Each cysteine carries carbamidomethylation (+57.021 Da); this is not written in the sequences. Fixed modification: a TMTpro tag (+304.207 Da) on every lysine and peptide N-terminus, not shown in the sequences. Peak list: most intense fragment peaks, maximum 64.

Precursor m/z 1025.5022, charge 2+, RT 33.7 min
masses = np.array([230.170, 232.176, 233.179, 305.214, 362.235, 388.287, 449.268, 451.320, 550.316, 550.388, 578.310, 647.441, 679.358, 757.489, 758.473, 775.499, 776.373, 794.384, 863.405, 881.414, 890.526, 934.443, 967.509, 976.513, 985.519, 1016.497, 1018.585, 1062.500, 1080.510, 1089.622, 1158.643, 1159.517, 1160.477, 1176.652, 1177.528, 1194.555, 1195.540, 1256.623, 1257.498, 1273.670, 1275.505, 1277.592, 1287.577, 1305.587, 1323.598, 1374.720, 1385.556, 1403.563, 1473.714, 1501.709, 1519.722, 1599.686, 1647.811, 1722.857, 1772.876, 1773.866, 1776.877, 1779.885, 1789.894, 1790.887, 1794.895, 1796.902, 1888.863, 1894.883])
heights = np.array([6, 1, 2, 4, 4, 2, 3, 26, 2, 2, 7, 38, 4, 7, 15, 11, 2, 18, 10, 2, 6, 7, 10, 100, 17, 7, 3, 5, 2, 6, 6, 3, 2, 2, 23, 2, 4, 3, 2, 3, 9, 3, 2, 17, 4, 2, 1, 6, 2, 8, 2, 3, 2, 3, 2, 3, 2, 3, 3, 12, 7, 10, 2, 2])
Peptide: GSETDS(+79.97)AQDQPVK, high
Molecular formula: C70[13C]14H139N18[15N]4O34P
Calculated mass: 2048.9913 Da
Precursor error: -0.7 ppm
Bonds covered: 12 of 12
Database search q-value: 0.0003
Protein's organism: Homo sapiens
Measured neutral mass: 2048.990 Da
Stretches of unproven order: none
Ions assigned: 305.214 tag ion, 362.235 b1, 449.268 b2, 451.320 y1, 550.316 a3, 550.388 y2, 578.310 b3, 647.441 y3, 679.358 b4, 757.489 y4-H2O, 758.473 y4-NH3, 775.499 y4, 776.373 b5-H2O, 794.384 b5, 863.405 b6-H3PO4, 890.526 y5, 934.443 b7-H3PO4, 976.513 precursor-H3PO4++, 1016.497 precursor-H2O++, 1018.585 y6, 1062.500 b8-H3PO4, 1089.622 y7, 1158.643 y8-H3PO4, 1160.477 b8, 1177.528 b9-H3PO4, 1256.623 y8, 1257.498 b9-H2O, 1273.670 y9-H3PO4, 1275.505 b9, 1305.587 b10-H3PO4, 1374.720 y10-H3PO4, 1385.556 b10-H2O, 1403.563 b10, 1501.709 b12-H3PO4, 1599.686 b12

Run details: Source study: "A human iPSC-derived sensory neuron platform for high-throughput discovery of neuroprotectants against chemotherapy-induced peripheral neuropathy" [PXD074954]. The material is from Homo sapiens. Experimental condition: run type: fraction series; extract: Fe-NTA phosphopeptide enrichment; fraction: 9. Digested with trypsin. Spectra from Orbitrap Ascend, fragmentation method HCD.